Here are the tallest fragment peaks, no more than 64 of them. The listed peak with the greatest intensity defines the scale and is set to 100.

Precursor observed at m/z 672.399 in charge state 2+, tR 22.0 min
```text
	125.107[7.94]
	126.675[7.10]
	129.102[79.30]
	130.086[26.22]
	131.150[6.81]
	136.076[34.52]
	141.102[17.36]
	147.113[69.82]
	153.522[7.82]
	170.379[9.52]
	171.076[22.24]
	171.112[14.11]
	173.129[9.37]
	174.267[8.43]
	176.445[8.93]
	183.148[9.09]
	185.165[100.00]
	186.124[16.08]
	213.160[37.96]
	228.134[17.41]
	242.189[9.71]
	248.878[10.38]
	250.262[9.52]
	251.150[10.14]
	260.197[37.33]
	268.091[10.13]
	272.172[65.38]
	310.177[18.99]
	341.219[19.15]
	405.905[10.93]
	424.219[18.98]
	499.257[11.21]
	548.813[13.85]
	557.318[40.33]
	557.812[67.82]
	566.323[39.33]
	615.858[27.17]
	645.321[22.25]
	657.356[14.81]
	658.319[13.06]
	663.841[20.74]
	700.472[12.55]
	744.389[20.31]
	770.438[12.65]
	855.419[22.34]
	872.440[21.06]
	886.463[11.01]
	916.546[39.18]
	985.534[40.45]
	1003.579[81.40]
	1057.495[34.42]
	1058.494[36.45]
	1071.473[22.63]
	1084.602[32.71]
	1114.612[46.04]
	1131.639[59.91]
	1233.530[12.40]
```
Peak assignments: 147.113 is y(1) +K | 260.197 is y(2) +I | 700.472 is y(6) | 916.546 is y(8) +SE | 1003.579 is y(9) +S | 1131.639 is y(10) +Q | 566.323 is y(10)^2 | 615.858 is y(11)^2 +V | 213.160 is b(2) +LV | 341.219 is b(3) +Q | 886.463 is b(8) | 985.534 is b(9) +V | 1084.602 is b(10) +V | 129.102 is y(1)-H2O | 130.086 is y(1)-NH3 | 242.189 is y(2)-H2O | 1114.612 is y(10)-NH3 | 557.318 is y(10)-H2O^2 | 557.812 is y(10)-NH3^2 | 185.165 is a(2) | 228.134 is int(VQ)
Best hit: LVQSSENKVVIK
Confidence: confident, 99%
Share of listed intensity explained: 59%; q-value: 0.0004; Protein match: Putative auto-transporter adhesin head GIN domain-containing protein (Fjoh_1016, A5FL70); Measured neutral mass: 1342.783 Da; Residues the ladder does not order: S5-E6, N7-K8

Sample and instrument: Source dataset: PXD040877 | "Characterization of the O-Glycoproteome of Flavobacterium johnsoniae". Organism of origin: Flavobacterium johnsoniae UW101. Conditions of this sample: strain: UW101; extract: SDS-PAGE gel bands, trypsin digest. Peptides were generated by digestion with trypsin. Mass spectrometer used: Orbitrap Fusion Lumos.